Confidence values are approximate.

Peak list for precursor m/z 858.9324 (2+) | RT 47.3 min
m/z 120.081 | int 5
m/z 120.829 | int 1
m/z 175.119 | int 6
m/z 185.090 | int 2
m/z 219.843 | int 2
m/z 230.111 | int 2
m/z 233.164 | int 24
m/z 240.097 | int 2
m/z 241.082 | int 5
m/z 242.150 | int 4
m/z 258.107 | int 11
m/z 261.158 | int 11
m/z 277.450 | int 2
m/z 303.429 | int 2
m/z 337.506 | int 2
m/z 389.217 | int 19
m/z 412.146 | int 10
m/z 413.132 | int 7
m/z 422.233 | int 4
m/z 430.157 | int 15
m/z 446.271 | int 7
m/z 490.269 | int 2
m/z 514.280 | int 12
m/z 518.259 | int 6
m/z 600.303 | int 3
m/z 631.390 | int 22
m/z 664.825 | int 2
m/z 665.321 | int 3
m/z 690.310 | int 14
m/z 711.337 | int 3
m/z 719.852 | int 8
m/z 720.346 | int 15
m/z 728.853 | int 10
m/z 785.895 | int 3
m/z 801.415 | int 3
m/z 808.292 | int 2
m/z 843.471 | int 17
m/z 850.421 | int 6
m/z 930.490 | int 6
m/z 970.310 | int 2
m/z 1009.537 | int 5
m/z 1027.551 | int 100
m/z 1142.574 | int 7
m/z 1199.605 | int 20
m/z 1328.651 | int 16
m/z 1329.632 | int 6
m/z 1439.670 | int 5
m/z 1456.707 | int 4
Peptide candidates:
1) FIQEGDPSPDGKGTIR [secure]
Elemental formula: C74H117N21O26; Calculated monoisotopic mass: 1715.8479 Da; Precursor mass error: +1.4 ppm; Bonds covered: 10 of 15; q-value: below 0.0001; Protein match: Proline--tRNA ligase (proS, A0ABN3Z888); Precursor neutral mass: 1715.850 Da; Order not shown by the fragments: F1-I2, P9-D10, G11-K12, G13-I15
Marked peaks: 120.081 imm F; 175.119 y_1; 185.090 internal PS; 230.111 internal QE-CO; 233.164 a_2; 240.097 internal QE-H2O; 242.150 internal IQ; 258.107 internal QE; 261.158 b_2; 389.217 b_3; 422.233 y_8^2; 430.157 internal QEGD; 446.271 y_4; 490.269 a_4; 514.280 y_10^2; 518.259 b_4; 600.303 y_12^2; 631.390 y_6; 664.825 y_13^2; 665.321 y_13^2 isotope; 690.310 b_6; 719.852 y_14-H2O^2; 720.346 y_14-NH3^2; 728.853 y_14^2; 843.471 y_8; 850.421 parent-NH3^2; 930.490 y_9; 1009.537 y_10-H2O; 1027.551 y_10; 1142.574 y_11; 1199.605 y_12; 1328.651 y_13; 1439.670 y_14-NH3; 1456.707 y_14

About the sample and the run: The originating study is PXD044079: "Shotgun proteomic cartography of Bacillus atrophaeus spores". This one is from Bacillus atrophaeus ATCC 9372. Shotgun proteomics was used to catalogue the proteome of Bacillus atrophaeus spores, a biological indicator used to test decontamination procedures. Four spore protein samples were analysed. Conditions of this sample: strain: ATCC 9372; material: spores; extract: SDS-PAGE single band, trypsin digest. The digest was prepared with trypsin. Run on Q Exactive HF.